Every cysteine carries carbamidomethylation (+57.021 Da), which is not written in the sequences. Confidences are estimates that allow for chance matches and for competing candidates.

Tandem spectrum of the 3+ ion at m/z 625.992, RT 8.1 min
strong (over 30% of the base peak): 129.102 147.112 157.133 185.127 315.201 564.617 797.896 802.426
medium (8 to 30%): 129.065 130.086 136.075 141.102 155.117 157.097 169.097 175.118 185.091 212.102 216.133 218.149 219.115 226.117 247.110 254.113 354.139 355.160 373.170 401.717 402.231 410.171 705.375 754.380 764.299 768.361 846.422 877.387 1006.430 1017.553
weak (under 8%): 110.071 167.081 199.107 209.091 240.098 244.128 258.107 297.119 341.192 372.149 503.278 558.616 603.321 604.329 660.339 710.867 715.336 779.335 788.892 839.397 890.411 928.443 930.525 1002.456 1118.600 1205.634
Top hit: IAPSSTNSTSKPTTTSPAK (prob. 99%)
Theoretical neutral mass: 1874.9585 Da
Explained intensity: 71%
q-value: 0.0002
Observed mass: 1874.954 Da
Residues the ladder does not order: I1-A2
Ion assignments: y1-H2O at 129.102; y1-NH3 at 130.086; int(AP-CO) at 141.102; y1 at 147.112; int(PS-CO) at 157.097; a2 at 157.133; int(PS-H2O) at 167.081; int(AP) at 169.097; int(PS) at 185.091; b2 at 185.127; int(PT) at 199.107; int(SK) at 216.133; y2 at 218.149; y3 at 315.201; int(PSST) at 373.170; y8(2+) at 401.717; y4 at 402.231; y5 at 503.278; y17(3+) at 564.617; y12(2+) at 603.321; y6 at 604.329; y13(2+) at 660.339; y7 at 705.375; y14(2+) at 710.867; y15(2+) at 754.380; y16-H2O(2+) at 788.892; y16(2+) at 797.896; y8 at 802.426; y17(2+) at 846.422; y9 at 930.525; y10 at 1017.553; y11 at 1118.600; y12 at 1205.634

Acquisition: Proteins were proteolysed with trypsin. Run on Q Exactive HF, fragmented with HCD.